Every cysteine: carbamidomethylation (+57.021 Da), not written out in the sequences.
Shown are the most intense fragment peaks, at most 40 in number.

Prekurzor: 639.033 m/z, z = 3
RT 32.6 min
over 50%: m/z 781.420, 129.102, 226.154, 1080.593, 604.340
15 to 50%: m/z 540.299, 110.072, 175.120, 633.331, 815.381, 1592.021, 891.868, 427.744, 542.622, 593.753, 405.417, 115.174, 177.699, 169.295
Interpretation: KPKPGSLQPQHLQSTIR (confidence 90%)
Modifications: none
Monoisotopic mass: 1914.0799 Da
Share of listed intensity explained: 46%
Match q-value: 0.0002
Precursor neutral mass: 1914.077 Da
Order taken from the database: K1-P2, P4-Q8, P9-Q10, H11-L12, Q13-I16
Fragment matches: y1 175.120, y5 604.340, y7²⁺ 427.744, y9²⁺ 540.299, y14²⁺ 781.420, b2 226.154, H immonium 110.072

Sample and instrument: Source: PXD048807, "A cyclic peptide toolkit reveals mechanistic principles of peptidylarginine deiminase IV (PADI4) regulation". Species of origin: Mus musculus. The sample: strain: E14 mouse embryonic stem cells; material: cell lysate; genotype: stable expression of human PADI4; extract: cyclic peptide pull-down. Cleavage enzyme: trypsin. Spectra from Q Exactive, fragmentation method HCD.